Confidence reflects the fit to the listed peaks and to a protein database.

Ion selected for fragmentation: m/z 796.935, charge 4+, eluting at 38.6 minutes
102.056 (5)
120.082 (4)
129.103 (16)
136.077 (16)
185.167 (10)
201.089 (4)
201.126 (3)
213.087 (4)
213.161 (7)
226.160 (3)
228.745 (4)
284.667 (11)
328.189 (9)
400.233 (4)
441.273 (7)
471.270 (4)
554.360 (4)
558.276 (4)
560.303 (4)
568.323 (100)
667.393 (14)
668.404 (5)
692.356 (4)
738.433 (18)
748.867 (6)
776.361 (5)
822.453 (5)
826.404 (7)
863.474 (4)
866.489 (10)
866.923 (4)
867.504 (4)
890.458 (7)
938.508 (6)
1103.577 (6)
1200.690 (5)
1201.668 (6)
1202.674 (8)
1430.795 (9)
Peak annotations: 400.233: y4 | 471.270: y5 +A | 568.323: y6 +P | 284.667: y6^2 | 667.393: y7 +V | 738.433: y8 +A | 866.489: y9 +Q | 213.161: b2 +VL | 328.189: b3 +D | 441.273: b4 +L | 554.360: b5 +L | 668.404: b6 +N | 1200.690: b11 | 1430.795: b13 +TE | 1103.577: b20^2 | 185.167: a2 | 201.089: int(AE) | 213.087: int(PD) | 102.056: immonium E | 136.077: immonium Y
Best candidate: VLDLLNAKYGITEPDLYSAELQAVPAGPAR - 90%
Matched intensity: 71%; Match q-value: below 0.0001

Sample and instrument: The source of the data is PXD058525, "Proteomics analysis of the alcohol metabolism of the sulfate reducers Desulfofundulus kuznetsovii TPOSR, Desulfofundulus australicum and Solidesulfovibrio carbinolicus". Recorded for this sample: material: cells; genotype: wild type; treatment: electron donor: ethanol; dose: 20 mM; medium: sulfate basal medium with cobalt and vitamin B12; time: mid-exponential phase. Peptides were generated by digestion with trypsin. Recorded with HCD fragmentation (instrument: Orbitrap Exploris 480).